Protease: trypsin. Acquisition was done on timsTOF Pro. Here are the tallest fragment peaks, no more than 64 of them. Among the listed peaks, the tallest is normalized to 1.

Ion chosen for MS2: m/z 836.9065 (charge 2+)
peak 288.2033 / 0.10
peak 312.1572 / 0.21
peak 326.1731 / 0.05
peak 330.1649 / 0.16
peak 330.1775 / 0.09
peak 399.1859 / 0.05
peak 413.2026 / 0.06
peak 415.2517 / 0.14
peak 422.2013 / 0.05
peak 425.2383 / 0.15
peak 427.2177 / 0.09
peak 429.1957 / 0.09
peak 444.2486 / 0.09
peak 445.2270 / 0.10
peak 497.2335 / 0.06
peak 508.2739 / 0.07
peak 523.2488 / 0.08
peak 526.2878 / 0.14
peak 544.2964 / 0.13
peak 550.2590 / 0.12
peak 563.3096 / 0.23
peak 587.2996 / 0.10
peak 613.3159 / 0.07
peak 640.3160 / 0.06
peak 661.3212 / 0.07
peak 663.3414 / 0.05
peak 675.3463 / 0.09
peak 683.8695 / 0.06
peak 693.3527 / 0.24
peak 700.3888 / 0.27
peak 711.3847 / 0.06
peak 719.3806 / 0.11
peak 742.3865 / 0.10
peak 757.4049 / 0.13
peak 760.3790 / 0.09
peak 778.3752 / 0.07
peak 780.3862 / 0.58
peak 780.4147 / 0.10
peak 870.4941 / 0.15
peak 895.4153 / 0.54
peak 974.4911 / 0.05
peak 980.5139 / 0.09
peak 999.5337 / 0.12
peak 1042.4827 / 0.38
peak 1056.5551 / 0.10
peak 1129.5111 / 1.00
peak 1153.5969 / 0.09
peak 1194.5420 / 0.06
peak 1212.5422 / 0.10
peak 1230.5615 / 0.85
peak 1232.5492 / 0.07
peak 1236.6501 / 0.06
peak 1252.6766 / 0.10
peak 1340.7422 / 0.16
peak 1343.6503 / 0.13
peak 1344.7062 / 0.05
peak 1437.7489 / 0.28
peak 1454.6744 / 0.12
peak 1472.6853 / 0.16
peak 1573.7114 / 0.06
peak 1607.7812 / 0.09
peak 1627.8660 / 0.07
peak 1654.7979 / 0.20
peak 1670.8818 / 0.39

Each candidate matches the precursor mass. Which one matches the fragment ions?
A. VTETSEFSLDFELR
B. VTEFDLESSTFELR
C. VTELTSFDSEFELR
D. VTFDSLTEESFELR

C, namely VTELTSFDSEFELR. Ion matches (b and y): 5 for A, 5 for B, 11 for C and 6 for D.

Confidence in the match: almost certain, 99%
Fragment matches: 1129.5111 is y9; 1230.5615 is y10; 780.3862 is y6; 895.4153 is y7; 1042.4827 is y8; 693.3527 is y5; 312.1572 is b3-H2O; 1472.6853 is y12; 330.1649 is b3; 425.2383 is b4-H2O; 526.2878 is b5-H2O; 1343.6503 is y11; 544.2964 is b5; 1454.6744 is y12-H2O; 445.2270 is TELT internal; 1212.5422 is y10-H2O; 288.2033 is y2; 760.3790 is b7-H2O; 675.3463 is y5-H2O; 613.3159 is b6-H2O
Looks chimeric with: LTGISEVGLEGAAGSGAGK, 2+, precursor 837.44. Ions: 700.3888 is b7; 757.4049 is b8; 870.4941 is b9; 974.4911 is y12; 999.5337 is b10; 1056.5551 is b11